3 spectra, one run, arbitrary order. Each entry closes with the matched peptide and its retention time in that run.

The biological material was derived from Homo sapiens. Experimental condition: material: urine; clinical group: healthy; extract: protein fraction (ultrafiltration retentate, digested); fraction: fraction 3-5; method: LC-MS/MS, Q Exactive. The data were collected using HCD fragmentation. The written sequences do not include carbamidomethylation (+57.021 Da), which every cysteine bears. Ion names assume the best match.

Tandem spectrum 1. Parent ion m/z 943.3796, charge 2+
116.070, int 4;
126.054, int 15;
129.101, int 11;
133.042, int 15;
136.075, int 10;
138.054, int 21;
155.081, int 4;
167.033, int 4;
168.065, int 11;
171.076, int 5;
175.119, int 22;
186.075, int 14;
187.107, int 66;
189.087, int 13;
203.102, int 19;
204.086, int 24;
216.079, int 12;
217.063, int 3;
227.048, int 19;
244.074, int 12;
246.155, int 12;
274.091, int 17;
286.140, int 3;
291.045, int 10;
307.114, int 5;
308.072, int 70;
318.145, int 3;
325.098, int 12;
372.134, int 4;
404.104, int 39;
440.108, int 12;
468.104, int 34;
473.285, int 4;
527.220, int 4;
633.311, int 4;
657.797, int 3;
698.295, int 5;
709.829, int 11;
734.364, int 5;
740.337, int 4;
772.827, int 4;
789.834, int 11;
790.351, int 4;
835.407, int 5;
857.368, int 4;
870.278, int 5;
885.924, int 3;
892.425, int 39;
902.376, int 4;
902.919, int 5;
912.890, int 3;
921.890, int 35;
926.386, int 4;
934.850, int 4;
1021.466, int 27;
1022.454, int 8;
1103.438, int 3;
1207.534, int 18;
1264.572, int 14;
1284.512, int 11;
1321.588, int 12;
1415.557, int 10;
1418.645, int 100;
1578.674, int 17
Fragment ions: 1418.645 y13, 308.072 b2, 892.425 y8, 404.104 b3-64, 468.104 b3, 1021.466 y9, 175.119 y1, 203.102 TT internal, 1207.534 y10, 1578.674 y14, 133.042 a1, 1264.572 y11, 246.155 y2, 244.074 b2-64, 1321.588 y12, 440.108 a3, 709.829 y13(2+), 789.834 y14(2+), 835.407 y7, 734.364 y6, 155.081 PG internal, 934.850 precursor-17(2+), 372.134 CPGG internal, 473.285 y4, 633.311 y5, 527.220 PGGWE internal
Candidate: CM(ox)CPGGWEGTTCNIAR
Reliability: 0.99
Retention time: 25.5 min

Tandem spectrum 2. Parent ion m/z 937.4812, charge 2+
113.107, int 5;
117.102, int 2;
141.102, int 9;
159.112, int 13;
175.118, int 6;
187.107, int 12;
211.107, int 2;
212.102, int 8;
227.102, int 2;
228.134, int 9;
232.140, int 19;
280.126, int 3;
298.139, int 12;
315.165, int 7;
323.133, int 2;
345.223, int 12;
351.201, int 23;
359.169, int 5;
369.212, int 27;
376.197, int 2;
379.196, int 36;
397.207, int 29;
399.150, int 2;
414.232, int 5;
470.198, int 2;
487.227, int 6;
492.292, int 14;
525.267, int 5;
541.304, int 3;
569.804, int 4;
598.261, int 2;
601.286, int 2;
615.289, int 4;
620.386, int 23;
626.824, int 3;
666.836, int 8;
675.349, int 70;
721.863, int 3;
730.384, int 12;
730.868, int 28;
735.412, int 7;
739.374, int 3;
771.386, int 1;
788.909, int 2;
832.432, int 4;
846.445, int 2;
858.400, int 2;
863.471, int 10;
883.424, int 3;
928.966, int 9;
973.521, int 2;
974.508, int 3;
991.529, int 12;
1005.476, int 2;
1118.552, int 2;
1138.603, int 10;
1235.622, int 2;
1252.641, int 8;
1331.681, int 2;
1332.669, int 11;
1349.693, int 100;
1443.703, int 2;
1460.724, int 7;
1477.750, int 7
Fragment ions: 1349.693 y11, 675.349 y11(2+), 379.196 b4-18, 397.207 b4, 730.868 y12-17(2+), 369.212 a4, 620.386 y5, 232.140 y2, 492.292 y4, 159.112 VS-28 internal, 187.107 VS internal, 345.223 y3, 991.529 y8, 298.139 b3, 1332.669 y11-17, 863.471 y7, 1138.603 y9, 928.966 precursor-17(2+), 228.134 VQ internal, 212.102 PN internal, 666.836 y11-17(2+), 1252.641 y10, 315.165 SVQ internal, 1477.750 y12, 735.412 y6, 1460.724 y12-17, 175.118 y1, 487.227 QPNF internal, 359.169 PNF internal, 525.267 b5, 414.232 VSVQ internal, 569.804 y9(2+), 832.432 y14(2+), 615.289 PNFQQ internal, 626.824 y10(2+), 739.374 y12(2+), 974.508 y8-17, 280.126 b3-18, 883.424 b8, 846.445 y7-17, 1235.622 y10-17, 788.909 y13(2+), 973.521 y8-18, 211.107 b2, 1331.681 y11-18
Candidate: (pyro)-QVSVQPNFQQDKFLGR
Reliability: 0.99
Retention time: 34.0 min

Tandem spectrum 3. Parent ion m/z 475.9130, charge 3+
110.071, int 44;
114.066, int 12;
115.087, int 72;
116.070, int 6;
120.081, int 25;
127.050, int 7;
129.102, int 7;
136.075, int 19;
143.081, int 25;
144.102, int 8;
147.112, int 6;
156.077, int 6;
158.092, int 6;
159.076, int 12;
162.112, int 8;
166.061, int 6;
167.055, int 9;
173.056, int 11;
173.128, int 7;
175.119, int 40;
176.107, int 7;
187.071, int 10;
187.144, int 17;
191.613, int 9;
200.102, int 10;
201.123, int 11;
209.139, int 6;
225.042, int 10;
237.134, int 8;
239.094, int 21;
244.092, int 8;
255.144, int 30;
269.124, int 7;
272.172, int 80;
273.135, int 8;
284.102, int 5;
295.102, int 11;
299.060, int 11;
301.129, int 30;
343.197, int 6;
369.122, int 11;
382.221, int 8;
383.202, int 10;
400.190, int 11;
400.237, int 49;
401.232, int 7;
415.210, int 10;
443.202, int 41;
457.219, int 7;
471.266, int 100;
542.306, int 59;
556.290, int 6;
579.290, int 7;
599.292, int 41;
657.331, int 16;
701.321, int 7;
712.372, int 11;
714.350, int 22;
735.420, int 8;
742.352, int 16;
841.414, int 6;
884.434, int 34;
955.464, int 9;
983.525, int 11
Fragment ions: 471.266 y4, 272.172 y2, 115.087 a1, 542.306 y5, 110.071 imm. H, 599.292 b5, 443.202 b3, 175.119 y1, 884.434 b8, 301.129 YH internal, 255.144 y2-17, 143.081 b1, 714.350 y7, 136.075 imm. Y, 657.331 y6, 159.076 DA-28 internal, 983.525 y10, 712.372 b6, 173.056 GD internal, 383.202 y3-17, 200.102 AQ internal, 415.210 a3, 187.071 DA internal, 955.464 b9, 382.221 y3-18, 273.135 YH-28 internal, 237.134 HV internal, 244.092 GDA internal, 457.219 YHVG internal, 158.092 y1-17, 209.139 HV-28 internal
Candidate: (carb)-VYHVGLGDAAQPR
Reliability: 0.99
Retention time: 29.2 min